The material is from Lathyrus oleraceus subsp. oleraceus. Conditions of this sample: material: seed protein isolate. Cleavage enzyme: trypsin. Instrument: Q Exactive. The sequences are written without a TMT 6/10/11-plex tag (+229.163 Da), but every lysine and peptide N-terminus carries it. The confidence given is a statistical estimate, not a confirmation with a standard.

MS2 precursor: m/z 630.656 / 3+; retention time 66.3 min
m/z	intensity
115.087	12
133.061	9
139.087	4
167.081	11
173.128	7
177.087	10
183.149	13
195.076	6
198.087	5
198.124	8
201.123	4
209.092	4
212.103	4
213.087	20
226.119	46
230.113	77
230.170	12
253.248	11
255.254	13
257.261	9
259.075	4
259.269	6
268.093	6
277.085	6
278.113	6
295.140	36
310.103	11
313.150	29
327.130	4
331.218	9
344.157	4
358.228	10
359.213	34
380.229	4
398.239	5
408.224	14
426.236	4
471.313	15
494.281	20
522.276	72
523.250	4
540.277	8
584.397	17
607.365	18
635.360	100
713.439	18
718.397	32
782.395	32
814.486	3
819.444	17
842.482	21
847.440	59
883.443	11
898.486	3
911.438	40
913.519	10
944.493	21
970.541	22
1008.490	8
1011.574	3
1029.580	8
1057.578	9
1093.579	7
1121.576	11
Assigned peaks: 133.06 -> y1 | 230.11 -> y2 | 344.16 -> y3 | 359.21 -> b1 | 522.28 -> b2 | 635.36 -> b3 | 782.40 -> b4 | 911.44 -> b5 | 1008.49 -> b6 | 1121.58 -> b7 | 212.10 -> y2-H2O | 213.09 -> y2-NH3 | 327.13 -> y3-NH3 | 718.40 -> b4-CH4SO | 847.44 -> b5-CH4SO | 944.49 -> b6-CH4SO | 1057.58 -> b7-CH4SO | 331.22 -> a1 | 494.28 -> a2 | 607.37 -> a3 | 883.44 -> a5 | 1093.58 -> a7 | 173.13 -> int SI-CO | 198.12 -> int PQ-CO | 201.12 -> int SI | 226.12 -> int PQ | 259.08 -> int M[+15.9949]E-H2O | 277.09 -> int M[+15.9949]E | 295.14 -> int PQS-H2O | 313.15 -> int PQS | 426.24 -> int LPQS | 540.28 -> int PQSIN | 230.17 -> cleaved tag
Sequence: EYLM[+15.9949]EPLPQSINPN [99%]
Mods: oxidation on M4; Formula: C81[13C]4H133N18[15N]O27S; Bond coverage: 10 of 13; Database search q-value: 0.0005; From protein: NADPH-dependent aldehyde reductase 1 (KIW84_040221, A0A9D4X4R2); Location: 20-33; Taxon: Pisum sativum; Neutral mass: 1888.946 Da; Stretches of unproven order: P8-I11